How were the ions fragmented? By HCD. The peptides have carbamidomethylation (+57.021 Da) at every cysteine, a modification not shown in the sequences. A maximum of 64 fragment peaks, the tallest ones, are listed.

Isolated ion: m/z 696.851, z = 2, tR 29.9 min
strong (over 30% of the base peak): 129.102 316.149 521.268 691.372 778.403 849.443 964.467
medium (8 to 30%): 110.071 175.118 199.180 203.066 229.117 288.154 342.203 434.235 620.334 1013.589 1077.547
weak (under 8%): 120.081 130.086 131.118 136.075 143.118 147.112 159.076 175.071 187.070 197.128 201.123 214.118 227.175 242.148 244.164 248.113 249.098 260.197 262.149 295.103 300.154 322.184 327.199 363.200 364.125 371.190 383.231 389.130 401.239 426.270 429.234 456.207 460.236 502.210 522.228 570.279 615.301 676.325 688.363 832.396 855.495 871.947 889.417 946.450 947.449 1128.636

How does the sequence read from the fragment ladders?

At charge 2+, a precursor m/z of 696.851 gives a neutral mass of 1391.687 Da.

y-ion series, C-terminus onward, starting at 19.018 (water plus a proton):
y1 175.118: +156.100 = R
y2 262.149: +87.031 = S
y3 363.200: +101.051 = T
y4 434.235: +71.035 = A
y5 521.268: +87.033 = S
y6 620.334: +99.066 = V
y7 691.372: +71.038 = A
y8 778.403: +87.031 = S
y9 849.443: +71.040 = A
y10 964.467: +115.024 = D
y11 1077.547: +113.080 = L/I
How far from the last y ion to MH+? 315.15 = a gap, not read here

From a start of one proton (1.007), the b ions read from the N-terminal end:
b2 203.066: +202.059 = a gap that fits A + M, or D + S (order open)
b3 316.149: +113.083 = L/I
b4 429.234: +113.085 = L/I
b? 615.301: +186.067 = a gap that fits W, or A + D, or E + G (order open)

Together the steps give (202.059 Da)LLDASAVSATSR, with each open stretch written as its mass. L = Leu or Ile.

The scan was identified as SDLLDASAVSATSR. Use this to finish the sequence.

The gap of 202.059 is SD, calculated 202.059.
Calculated mass 1391.689 Da; observed 1391.687 Da.

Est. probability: 0.99
Peaks accounted for: y1 = 175.118, y2 = 262.149, y3 = 363.200, y4 = 434.235, y5 = 521.268, y6 = 620.334, y7 = 691.372, y8 = 778.403, y9 = 849.443, y10 = 964.467, y11 = 1077.547, b2 = 203.066, b3 = 316.149, b4 = 429.234, b6 = 615.301, y10-H2O = 946.450, y10-NH3 = 947.449, a2 = 175.071, a3 = 288.154, a4 = 401.239, int(AS) = 159.076, int(DA) = 187.070, int(LL-CO) = 199.180, int(DL-CO) = 201.123, int(LL) = 227.175, int(DL) = 229.117, int(LDA) = 300.154, int(DLL) = 342.203